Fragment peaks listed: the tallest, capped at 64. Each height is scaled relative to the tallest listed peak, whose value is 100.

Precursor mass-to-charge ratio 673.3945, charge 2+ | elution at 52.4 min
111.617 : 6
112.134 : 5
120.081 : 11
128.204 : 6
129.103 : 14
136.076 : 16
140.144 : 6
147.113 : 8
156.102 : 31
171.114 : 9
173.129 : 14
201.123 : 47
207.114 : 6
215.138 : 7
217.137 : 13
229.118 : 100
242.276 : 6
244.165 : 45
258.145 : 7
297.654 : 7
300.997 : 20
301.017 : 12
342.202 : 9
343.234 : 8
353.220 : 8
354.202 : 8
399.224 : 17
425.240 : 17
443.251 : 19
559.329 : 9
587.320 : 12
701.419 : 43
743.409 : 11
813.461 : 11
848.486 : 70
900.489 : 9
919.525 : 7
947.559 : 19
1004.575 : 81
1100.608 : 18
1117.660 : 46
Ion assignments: 147.113 = y1 +K | 244.165 = y2 +P | 343.234 = y3 +V | 701.419 = y6 +GK[+72.0211]T | 848.486 = y7 +F | 947.559 = y8 +V | 1004.575 = y9 +G | 1117.660 = y10 +I | 559.329 = y10++ | 229.118 = b2 +VE | 342.202 = b3 +I | 399.224 = b4 +G | 129.103 = y1-H2O | 201.123 = a2 | 171.114 = int(IG) | 258.145 = int(GK[+72.0211]) | 120.081 = imm F
Best candidate: VEIGVFGK[+72.0211]TVPK
P(correct): 0.90
Alternatives: none
PTMs: lactylation on K8 | Molecular formula: C63H104N14O18 | Intensity explained: 66% | Bond coverage: 8 of 11 | Neutral mass: 1344.774 Da | Residues the ladder does not order: V1-E2, G7-T9

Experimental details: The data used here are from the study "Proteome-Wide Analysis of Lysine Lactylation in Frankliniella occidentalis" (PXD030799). The sample under study is from Frankliniella sp. BIOUG14947-G11. Protease used: trypsin. Fragmentation: HCD; instrument: Q Exactive HF.